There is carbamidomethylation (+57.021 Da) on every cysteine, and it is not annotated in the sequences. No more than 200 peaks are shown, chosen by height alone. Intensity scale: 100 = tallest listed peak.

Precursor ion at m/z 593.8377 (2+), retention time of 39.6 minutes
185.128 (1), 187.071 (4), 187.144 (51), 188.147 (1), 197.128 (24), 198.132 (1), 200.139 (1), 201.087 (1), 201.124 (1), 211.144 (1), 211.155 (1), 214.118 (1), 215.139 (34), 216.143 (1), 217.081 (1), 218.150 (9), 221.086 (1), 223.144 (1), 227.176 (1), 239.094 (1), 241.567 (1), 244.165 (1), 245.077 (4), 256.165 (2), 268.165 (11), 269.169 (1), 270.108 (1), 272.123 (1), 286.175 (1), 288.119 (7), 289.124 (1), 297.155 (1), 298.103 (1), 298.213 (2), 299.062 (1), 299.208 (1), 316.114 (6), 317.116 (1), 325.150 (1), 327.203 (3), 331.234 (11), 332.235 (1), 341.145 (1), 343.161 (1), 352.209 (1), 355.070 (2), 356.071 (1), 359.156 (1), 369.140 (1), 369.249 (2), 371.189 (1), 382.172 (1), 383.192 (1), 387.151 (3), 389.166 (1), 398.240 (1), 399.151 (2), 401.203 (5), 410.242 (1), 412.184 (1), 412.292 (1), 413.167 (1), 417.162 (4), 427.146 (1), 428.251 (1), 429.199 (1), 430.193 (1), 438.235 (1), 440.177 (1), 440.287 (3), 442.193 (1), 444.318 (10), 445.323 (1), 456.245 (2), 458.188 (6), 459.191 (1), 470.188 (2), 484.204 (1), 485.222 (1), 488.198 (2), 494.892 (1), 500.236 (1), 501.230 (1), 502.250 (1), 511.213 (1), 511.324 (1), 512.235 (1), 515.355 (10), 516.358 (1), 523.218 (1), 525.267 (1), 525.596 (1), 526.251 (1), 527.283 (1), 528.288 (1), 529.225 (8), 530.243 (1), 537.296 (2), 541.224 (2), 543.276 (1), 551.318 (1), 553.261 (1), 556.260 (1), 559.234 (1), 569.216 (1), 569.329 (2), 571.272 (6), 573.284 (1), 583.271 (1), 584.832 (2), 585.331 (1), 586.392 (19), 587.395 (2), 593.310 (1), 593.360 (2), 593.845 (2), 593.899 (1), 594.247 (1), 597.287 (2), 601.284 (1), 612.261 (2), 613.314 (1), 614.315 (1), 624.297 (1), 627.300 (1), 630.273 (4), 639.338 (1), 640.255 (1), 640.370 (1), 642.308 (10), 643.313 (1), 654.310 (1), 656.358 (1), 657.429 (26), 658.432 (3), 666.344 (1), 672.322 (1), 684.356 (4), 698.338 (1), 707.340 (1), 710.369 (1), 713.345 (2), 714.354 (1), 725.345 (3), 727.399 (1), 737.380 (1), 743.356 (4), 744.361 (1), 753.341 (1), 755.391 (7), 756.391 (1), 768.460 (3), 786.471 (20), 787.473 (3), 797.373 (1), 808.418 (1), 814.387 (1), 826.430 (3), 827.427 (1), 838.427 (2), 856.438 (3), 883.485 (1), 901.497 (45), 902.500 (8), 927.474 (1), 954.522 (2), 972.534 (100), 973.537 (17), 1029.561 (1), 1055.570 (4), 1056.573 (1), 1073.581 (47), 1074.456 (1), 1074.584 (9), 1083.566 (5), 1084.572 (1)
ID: ITADEAAALLAK [99%]
Elemental formula: C52H91N13O18
Calculated monoisotopic mass: 1185.6605 Da
Intensity explained: 80%
Precursor neutral mass: 1185.661 Da
What each peak is:
y(2) 218.150
y(3) 331.234
y(4) 444.318
y(5) 515.355
y(6) 586.392
y(7) 657.429
y(8) 786.471
y(9) 901.497
y(10) 972.534
y(11) 1073.581
y(11) 2+ 537.296
b(2) 215.139
b(3) 286.175
b(4) 401.203
b(5) 530.243
b(6) 601.284
b(7) 672.322
b(8) 743.356
b(9) 856.438
y(2)-H2O 200.139
y(2)-NH3 201.124
y(8)-H2O 768.460
y(9)-H2O 883.485
y(10)-H2O 954.522
y(11)-H2O 1055.570
y(11)-H2O 2+ 528.288
b(2)-H2O 197.128
b(3)-H2O 268.165
b(4)-H2O 383.192
b(5)-H2O 512.235
b(6)-H2O 583.271
b(7)-H2O 654.310
b(8)-H2O 725.345
b(9)-H2O 838.427
a(2) 187.144
a(5) 502.250
a(6) 573.284
precursor-H2O 2+ 584.832
int. AL 185.128
int. AD 187.071
int. EA 201.087
int. AAA 214.118
int. DE-CO 217.081
int. LL 227.176
int. DE 245.077
int. AAL 256.165
int. TAD-H2O 270.108
int. EAA 272.123
int. TAD 288.119
int. ADE-H2O 298.103
int. ALL 298.213
int. ADE 316.114
int. AAAL 327.203
int. EAAA 343.161
int. AALL 369.249
int. ADEA 387.151
int. TADE 417.162
a(2) isotope 188.147
b(2)-H2O isotope 198.132
b(2) isotope 216.143
b(3)-H2O isotope 269.169
int. TAD isotope 289.124
int. ADE isotope 317.116
y(3) isotope 332.235
y(4) isotope 445.323
y(5) isotope 516.358
precursor-H2O 2+ isotope 585.331
y(6) isotope 587.395
y(7) isotope 658.432
b(8) isotope 744.361
y(8) isotope 787.473
y(9) isotope 902.500
y(10) isotope 973.537
y(11)-H2O isotope 1056.573
y(11) isotope 1074.584

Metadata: The specimen is from Thermochaetoides thermophila. Conditions of this sample: material: purified mitochondrial complex I. Protease for the digest: trypsin. The instrument was Orbitrap Fusion Lumos, and the fragmentation method was HCD.